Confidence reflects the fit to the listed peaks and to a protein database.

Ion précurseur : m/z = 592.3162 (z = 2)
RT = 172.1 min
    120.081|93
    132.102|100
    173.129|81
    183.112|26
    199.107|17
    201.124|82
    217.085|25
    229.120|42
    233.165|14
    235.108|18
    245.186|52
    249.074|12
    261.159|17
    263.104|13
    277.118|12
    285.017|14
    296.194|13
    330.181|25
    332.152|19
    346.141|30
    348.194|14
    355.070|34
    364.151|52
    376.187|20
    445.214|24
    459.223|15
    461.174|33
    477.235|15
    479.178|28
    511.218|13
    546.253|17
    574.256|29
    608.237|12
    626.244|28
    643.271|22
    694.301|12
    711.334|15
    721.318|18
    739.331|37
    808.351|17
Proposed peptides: {"IDFSEFLSLL": "firm"}
Precursor error: +0.5 ppm; Matched intensity: 61%; Cleavages seen: 5 of 9; Measured neutral mass: 1182.618 Da; Peptide ends: one end was not made by the enzyme; Stretches of unproven order: I1-D2, S4-F6, L7-S8
Labelled peaks: 132.102 is y1; 245.186 is y2; 229.120 is b2; 376.187 is b3; 739.331 is b6; 574.256 is b5-H2O; 721.318 is b6-H2O; 201.124 is a2; 348.194 is a3; 711.334 is a6; 233.165 is FL-CO internal; 235.108 is FS internal; 261.159 is FL internal; 263.104 is DF internal; 277.118 is EF internal; 346.141 is FSE-H2O internal; 364.151 is FSE internal; 477.235 is SEFL internal; 479.178 is DFSE internal; 511.218 is FSEF internal; 120.081 is F immonium

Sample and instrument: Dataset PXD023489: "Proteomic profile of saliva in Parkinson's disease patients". The sample was obtained from Homo sapiens. Recorded for this sample: material: saliva. The sample was digested using trypsin. Instrument for these spectra: Q Exactive.